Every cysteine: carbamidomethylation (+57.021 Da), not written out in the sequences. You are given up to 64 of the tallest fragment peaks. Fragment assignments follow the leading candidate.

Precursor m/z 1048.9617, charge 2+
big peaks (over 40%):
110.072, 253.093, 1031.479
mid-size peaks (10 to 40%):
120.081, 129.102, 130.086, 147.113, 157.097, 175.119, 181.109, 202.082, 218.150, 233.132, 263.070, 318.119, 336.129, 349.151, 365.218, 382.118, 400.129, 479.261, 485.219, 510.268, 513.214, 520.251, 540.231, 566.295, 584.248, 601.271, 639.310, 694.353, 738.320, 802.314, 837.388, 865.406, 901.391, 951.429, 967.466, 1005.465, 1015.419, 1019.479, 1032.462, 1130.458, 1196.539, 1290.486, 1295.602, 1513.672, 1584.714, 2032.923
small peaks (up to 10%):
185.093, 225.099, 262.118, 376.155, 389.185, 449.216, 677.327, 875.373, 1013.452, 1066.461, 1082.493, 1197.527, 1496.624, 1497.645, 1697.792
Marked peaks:
147.113	y_1
218.150	y_2
365.218	y_3
479.261	y_4
566.295	y_5
694.353	y_6
967.466	y_8
1082.493	y_9
1196.539	y_10
1295.602	y_11
1513.672	y_12
1584.714	y_13
1697.792	y_14
253.093	b_2
400.129	b_3
513.214	b_4
584.248	b_5
802.314	b_6
901.391	b_7
1130.458	b_9
1290.486	b_10
129.102	y_1-H2O
130.086	y_1-NH3
677.327	y_6-NH3
336.129	b_3-CH4SO
382.118	b_3-H2O
449.216	b_4-CH4SO
520.251	b_5-CH4SO
738.320	b_6-CH4SO
837.388	b_7-CH4SO
951.429	b_8-CH4SO
1066.461	b_9-CH4SO
225.099	a_2
485.219	a_4
202.082	int. SN
262.118	int. NF
263.070	int. DM(+15.99)
349.151	int. SNF
376.155	int. DM(+15.99)L
389.185	int. AW(+31.99)V
110.072	imm H
120.081	imm F
1197.527	y_10+i
Best hit: HDM(+15.99)LAW(+31.99)VNDCLQSNFAK
Probability correct: 90%
Not ruled out: n/a
Mods: oxidation on M3 and dioxidation on W6 | Formula: C89H133N25O30S2 | Monoisotopic mass: 2095.9092 Da | Intensity explained: 68% | Bonds covered: 15 of 16 | Precursor neutral mass: 2095.909 Da | Residues whose order the peaks leave open: H1-D2

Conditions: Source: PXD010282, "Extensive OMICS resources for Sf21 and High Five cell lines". Organisms in this study: Spodoptera frugiperda and Trichoplusia ni. Protease for the digest: trypsin. Processing: isotope clusters collapsed and converted to charge 1; other peaks left as measured.